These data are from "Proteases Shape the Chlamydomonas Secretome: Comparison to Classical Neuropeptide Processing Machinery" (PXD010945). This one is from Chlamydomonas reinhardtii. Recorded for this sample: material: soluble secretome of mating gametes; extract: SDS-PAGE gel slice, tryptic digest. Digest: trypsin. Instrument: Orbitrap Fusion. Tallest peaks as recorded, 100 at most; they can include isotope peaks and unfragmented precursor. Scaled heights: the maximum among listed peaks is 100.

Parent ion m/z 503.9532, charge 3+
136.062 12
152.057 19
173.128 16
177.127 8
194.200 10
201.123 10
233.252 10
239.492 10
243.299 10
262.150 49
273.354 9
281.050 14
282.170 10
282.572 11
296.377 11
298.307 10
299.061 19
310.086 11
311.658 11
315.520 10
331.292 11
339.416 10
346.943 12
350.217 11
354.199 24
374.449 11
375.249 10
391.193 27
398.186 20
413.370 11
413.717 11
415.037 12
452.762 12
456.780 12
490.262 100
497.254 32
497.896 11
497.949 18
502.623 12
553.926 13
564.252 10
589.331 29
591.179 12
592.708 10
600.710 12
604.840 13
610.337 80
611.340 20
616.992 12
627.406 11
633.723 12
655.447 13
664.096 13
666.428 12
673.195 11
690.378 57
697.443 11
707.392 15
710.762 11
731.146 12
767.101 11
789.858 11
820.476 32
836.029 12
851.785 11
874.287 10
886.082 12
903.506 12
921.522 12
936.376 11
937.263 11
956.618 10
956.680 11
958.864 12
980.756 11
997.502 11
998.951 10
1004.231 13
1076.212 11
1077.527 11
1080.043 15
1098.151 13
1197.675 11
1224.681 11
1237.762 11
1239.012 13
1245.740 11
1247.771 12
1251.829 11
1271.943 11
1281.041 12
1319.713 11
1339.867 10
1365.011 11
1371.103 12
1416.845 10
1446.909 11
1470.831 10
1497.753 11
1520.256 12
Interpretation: M[Oxidation]IHVIPLTVVESR
Confidence: 0.99
Molecular formula: C67H116N18O19S
Calculated mass: 1508.8385 Da
Explained intensity: 36%
Protein's organism: Chlamydomonas reinhardtii
Observed mass: 1508.838 Da
Ion assignments: 262.15 is y2; 350.22 is IHV internal; 354.20 is b6++; 391.19 is y3; 398.19 is b3; 490.26 is y4; 497.25 is b4; 497.95 is p-H2O+++; 589.33 is y5; 610.34 is b5; 611.34 is b5 isotope; 690.38 is y6; 707.39 is b6; 820.48 is b7; 903.51 is b8-H2O; 921.52 is b8